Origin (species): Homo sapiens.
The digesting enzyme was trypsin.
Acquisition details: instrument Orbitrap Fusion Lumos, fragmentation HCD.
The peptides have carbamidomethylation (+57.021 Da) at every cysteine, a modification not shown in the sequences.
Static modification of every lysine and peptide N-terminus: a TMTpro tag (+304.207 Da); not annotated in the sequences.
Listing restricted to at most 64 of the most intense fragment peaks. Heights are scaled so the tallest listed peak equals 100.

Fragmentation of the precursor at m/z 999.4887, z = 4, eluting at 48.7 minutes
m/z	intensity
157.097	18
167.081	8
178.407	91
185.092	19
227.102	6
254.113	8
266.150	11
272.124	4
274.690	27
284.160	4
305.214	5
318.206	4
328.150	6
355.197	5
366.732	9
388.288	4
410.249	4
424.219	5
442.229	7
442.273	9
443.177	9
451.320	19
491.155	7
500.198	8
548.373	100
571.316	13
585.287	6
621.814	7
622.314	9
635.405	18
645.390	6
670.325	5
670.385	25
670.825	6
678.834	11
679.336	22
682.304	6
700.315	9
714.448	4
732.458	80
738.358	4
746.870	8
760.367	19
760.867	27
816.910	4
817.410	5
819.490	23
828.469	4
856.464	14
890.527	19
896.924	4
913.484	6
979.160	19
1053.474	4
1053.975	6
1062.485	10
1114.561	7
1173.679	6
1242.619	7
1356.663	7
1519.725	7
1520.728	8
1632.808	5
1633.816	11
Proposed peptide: HEVWGSNQNYICNTDPETDGLSPSVASPSPK
ID confidence: 0.99
Calculated monoisotopic mass: 3993.9300 Da
Intensity explained: 77%
Bond coverage: 18 of 30
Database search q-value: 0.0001
Source protein: NEDD4-binding protein 1 (N4BP1, O75113)
Protein's organism: Homo sapiens
Measured neutral mass: 3993.926 Da
Residues the ladder does not order: S6-N7, N13-S22, P23-V25
Peaks accounted for: internal SP-28 at 157.097, internal SP-18 at 167.081, internal SP at 185.092, internal PE at 227.102, internal SPS-18 at 254.113, internal PSV-18 at 266.150, internal SPS at 272.124, y2(2+) at 274.690, internal PSV at 284.160, cleaved tag at 305.214, y3(2+) at 318.206, internal PET at 328.150, internal GLSP at 355.197, y4(2+) at 366.732, y5(2+) at 410.249, internal PSVAS at 442.229, b1 at 442.273, internal TDPE at 443.177, y1 at 451.320, internal CNTD at 491.155, internal PETDG at 500.198, y2 at 548.373, b2 at 571.316, b8(2+) at 621.814, b8(2+) 13C at 622.314, y3 at 635.405, b9-17(2+) at 670.325, b3 at 670.385, b9-17(2+) 13C at 670.825, b9(2+) at 678.834, y4-18 at 714.448, y4 at 732.458, b10(2+) at 760.367, b10(2+) 13C at 760.867, b11(2+) at 816.910, b11(2+) 13C at 817.410, y5 at 819.490, a4 at 828.469, b4 at 856.464, y6 at 890.527, b12(2+) at 896.924, b5 at 913.484, b15-17(2+) at 1053.474, b15-17(2+) 13C at 1053.975, b7 at 1114.561, y9 at 1173.679, b8 at 1242.619, b9 at 1356.663, b10 at 1519.725, b10 13C at 1520.728, b11 at 1632.808